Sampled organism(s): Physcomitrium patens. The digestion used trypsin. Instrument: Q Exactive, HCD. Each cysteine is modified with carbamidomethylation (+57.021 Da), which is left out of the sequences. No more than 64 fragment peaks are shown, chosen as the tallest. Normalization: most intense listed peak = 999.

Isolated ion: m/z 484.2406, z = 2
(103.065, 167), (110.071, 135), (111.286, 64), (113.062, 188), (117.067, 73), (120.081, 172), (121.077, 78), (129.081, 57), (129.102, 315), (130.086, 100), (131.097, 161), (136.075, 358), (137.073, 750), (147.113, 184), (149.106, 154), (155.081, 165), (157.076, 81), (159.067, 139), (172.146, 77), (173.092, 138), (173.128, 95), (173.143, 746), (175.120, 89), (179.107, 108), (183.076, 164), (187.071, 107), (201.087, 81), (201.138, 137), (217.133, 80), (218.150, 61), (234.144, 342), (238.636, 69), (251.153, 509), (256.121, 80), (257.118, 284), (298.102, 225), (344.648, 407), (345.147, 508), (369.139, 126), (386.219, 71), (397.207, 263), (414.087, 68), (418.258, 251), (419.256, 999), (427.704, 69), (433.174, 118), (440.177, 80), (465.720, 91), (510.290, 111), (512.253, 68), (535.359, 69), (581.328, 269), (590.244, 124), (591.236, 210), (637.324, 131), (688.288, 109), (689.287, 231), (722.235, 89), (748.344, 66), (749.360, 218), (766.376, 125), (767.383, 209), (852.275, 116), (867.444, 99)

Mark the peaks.
147.113 = y1, 234.144 = y2, 397.207 = y3, 510.290 = y4, 581.328 = y5, 767.383 = y7, 201.087 = b2, 129.102 = y1-18, 130.086 = y1-17, 183.076 = b2-18, 298.102 = b3-18, 369.139 = b4-18, 440.177 = b5-18, 173.092 = a2, 136.075 = immonium Y

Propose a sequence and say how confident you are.
EADAALYSK
Reliability: firm, 99%
Other candidates: none